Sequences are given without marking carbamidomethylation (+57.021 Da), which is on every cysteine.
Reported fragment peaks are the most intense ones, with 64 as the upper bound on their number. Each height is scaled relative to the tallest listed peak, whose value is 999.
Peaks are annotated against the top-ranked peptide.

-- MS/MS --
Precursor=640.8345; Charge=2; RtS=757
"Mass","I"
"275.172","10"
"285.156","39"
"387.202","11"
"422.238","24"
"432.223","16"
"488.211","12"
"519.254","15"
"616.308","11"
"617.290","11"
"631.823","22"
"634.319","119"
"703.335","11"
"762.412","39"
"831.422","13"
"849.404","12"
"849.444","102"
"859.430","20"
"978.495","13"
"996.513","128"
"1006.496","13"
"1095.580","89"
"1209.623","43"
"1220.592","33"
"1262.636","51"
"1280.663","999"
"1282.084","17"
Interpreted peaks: 275.17 [y2], 422.24 [y3], 634.32 [y5], 762.41 [y6], 849.44 [y7], 996.51 [y8], 1095.58 [y9], 1209.62 [y10], 285.16 [b3], 432.22 [b4], 519.25 [b5], 859.43 [b8], 1006.50 [b9], 616.31 [y5-H2O], 617.29 [y5-NH3], 978.50 [y8-H2O], 631.82 [parent-H2O++], 1280.66 [parent], 488.21 [PDFQ internal]
Call: ANVFSKPDFQK (0.99)
Mods: none; Mass error: -1.3 ppm; Explained intensity: 92%; Cleavages seen: 8 of 10; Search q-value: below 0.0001; Protein: Thioredoxin domain (Amuc_0147, B2ULU7); Location: 59-69

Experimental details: Sample from Akkermansia muciniphila ATCC BAA-835. Recorded for this sample: strain: ATCC BAA-835; treatment: monoculture; medium: BHI base medium; material: cell pellet; time: 24 h. Enzymatic digestion was performed using trypsin. Mass spectrometer: timsTOF Pro.